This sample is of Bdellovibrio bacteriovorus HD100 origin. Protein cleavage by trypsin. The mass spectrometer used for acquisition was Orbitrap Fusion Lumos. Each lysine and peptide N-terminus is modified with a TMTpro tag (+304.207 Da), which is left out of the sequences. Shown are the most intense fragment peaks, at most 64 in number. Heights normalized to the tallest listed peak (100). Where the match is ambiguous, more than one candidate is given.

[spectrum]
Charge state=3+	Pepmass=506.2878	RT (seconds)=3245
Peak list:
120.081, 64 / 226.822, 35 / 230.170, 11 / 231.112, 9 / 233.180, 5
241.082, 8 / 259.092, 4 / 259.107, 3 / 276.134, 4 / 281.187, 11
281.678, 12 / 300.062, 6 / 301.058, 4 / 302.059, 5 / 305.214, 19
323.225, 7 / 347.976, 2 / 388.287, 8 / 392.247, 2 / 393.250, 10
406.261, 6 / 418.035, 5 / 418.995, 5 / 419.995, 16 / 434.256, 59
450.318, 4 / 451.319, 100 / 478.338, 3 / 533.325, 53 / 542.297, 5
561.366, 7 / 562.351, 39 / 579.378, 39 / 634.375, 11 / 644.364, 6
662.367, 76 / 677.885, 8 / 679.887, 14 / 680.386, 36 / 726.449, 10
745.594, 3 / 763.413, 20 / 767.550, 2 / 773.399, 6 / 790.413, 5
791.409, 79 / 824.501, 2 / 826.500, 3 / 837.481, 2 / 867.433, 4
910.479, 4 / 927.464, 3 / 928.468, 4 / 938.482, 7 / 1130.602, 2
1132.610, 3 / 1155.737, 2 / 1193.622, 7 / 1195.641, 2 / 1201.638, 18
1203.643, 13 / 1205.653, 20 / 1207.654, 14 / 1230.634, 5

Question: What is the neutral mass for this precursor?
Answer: (m/z − 1.00728) × 3 = 1515.842 Da.

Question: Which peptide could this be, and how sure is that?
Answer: EVEEFQK
Assignment confidence: very strong, 99%

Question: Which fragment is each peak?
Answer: 451.319 y(1)+; 579.378 y(2)+; 726.449 y(3)+; 434.256 b(1)+; 533.325 b(2)+; 662.367 b(3)+; 791.409 b(4)+; 938.482 b(5)+; 561.366 y(2)-H2O+; 562.351 y(2)-NH3+; 281.678 y(2)-NH3++; 837.481 y(4)-H2O+; 773.399 b(4)-H2O+; 406.261 a(1)+; 634.375 a(3)+; 763.413 a(4)+; 910.479 a(5)+; 241.082 int(EE-H2O); 259.092 int(EE); 276.134 int(FQ); 120.081 Imm-F; 305.214 tag ion

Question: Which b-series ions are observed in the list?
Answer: b1, b2, b3, b4 and b5.